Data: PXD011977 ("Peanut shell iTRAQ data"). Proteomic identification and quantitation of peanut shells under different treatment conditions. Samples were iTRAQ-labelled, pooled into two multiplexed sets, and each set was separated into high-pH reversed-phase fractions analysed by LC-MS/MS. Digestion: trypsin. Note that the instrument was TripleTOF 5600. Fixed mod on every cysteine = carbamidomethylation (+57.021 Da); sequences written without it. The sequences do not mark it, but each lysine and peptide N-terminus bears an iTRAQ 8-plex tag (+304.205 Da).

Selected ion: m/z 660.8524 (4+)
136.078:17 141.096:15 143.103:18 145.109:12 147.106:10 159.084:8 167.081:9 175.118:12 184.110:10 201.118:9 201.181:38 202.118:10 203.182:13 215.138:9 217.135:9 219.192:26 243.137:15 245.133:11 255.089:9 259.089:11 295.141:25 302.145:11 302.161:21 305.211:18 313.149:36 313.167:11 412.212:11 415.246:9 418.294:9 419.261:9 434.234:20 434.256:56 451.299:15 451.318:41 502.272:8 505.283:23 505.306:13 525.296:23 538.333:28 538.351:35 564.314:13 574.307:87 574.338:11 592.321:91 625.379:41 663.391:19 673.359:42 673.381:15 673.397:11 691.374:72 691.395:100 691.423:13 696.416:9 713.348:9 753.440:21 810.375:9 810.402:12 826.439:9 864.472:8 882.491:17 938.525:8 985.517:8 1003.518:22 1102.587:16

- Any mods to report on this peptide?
  No, none.

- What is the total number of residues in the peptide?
  The peptide is 20 residues long.

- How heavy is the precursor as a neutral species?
  It is 2639.380 Da, since (m/z − 1.00728) × 4 gives that value.

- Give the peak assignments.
  691.395 (b4+) | 592.321 (b3+) | 574.307 (b3-H2O+) | 434.256 (b1+) | 625.379 (y3+) | 451.318 (y1+) | 313.149 (internal PSQ) | 538.351 (y2+) | 295.141 (internal PSQ-H2O) | 505.283 (b2+) | 1003.518 (b7+) | 753.440 (y5+) | 305.211 (whole tag) | 882.491 (y6+) | 1102.587 (b8+) | 673.381 (b4-H2O+) | 259.089 (internal EE) | 245.133 (internal LM) | 696.416 (y4+) | 217.135 (internal LM-CO) | 985.517 (b7-H2O+) | 864.472 (y6-H2O+)

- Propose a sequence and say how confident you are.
  EASVPSQVLMGILEEGASSK
Certainty: secure, 99%

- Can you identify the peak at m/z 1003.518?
  m/z 1003.518 is b7+: the first 7 residues (EASVPSQ), charge 1+.

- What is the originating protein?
  non-specific serine/threonine protein kinase (Ahy_A08g039125, A0A445BVR8), residues 352 to 371 (other genes whose proteins hold it: 1).